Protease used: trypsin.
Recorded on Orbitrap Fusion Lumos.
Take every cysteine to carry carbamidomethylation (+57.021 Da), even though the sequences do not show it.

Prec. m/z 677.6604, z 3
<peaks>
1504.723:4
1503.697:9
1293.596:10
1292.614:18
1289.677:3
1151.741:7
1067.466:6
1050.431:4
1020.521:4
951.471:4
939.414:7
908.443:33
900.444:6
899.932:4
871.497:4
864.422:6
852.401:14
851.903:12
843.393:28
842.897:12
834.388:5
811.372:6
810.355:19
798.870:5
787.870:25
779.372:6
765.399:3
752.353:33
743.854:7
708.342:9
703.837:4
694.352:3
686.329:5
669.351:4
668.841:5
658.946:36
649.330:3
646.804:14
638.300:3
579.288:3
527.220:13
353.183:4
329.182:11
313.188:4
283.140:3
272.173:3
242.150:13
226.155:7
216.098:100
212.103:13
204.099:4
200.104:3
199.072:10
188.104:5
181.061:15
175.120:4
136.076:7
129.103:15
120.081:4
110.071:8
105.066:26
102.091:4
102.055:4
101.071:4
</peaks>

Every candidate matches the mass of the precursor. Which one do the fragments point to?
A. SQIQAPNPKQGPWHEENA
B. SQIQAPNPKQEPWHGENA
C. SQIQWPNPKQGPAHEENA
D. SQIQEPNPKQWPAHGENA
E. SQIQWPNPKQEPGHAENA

Option: B; peptide: SQIQAPNPKQEPWHGENA. How many b and y ions match? 13 for A, 15 for B, 7 for C, 8 for D and 8 for E.

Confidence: 99%
Peak identities:
y2 204.099
y5 527.220
y7 810.355
y8 939.414
y9 1067.466
y11 1292.614
y11²⁺ 646.804
y12²⁺ 703.837
y13 1503.697
y13²⁺ 752.353
y14²⁺ 787.870
y15²⁺ 851.903
y16²⁺ 908.443
b2 216.098
b3 329.182
y9-NH3 1050.431
y11-NH3²⁺ 638.300
y13-NH3²⁺ 743.854
y14-NH3²⁺ 779.372
y15-H2O²⁺ 842.897
y15-NH3²⁺ 843.393
y16-NH3²⁺ 899.932
b2-NH3 199.072
a2 188.104
int QA 200.104
int PN 212.103
int PK 226.155
int QI 242.150
int APN 283.140
int IQA 313.188
int PNPKQE 694.352
imm Q 101.071
imm E 102.055
imm H 110.071
y15²⁺ isotope 852.401